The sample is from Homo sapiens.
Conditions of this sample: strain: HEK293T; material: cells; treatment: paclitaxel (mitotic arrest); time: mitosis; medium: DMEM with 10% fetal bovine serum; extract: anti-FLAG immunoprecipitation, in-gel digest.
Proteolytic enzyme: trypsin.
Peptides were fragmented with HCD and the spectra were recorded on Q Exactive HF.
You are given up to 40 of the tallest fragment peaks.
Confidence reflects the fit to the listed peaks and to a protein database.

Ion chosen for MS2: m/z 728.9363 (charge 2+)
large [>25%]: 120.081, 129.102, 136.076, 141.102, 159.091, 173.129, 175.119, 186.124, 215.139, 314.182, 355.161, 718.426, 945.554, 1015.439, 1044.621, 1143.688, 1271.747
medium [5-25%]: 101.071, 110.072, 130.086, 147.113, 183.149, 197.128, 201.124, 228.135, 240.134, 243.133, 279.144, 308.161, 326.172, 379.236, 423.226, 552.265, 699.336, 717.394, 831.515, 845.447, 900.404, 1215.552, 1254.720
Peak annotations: 175.119 [y1 +R]; 718.426 [y6]; 831.515 [y7 +I]; 945.554 [y8 +N]; 1044.621 [y9 +V]; 1143.688 [y10 +V]; 1271.747 [y11 +Q]; 314.182 [b2 +K[Carbamidomethyl]Q]; 1254.720 [y11-NH3]; 228.135 [QV internal]; 101.071 [immonium Q]; 120.081 [immonium F]
Peptide matches: {"K[Carbamidomethyl]QVVNIPSFIVR": "low", "[Carbamidomethyl]-KQVVNIPSFIVR": "very low"}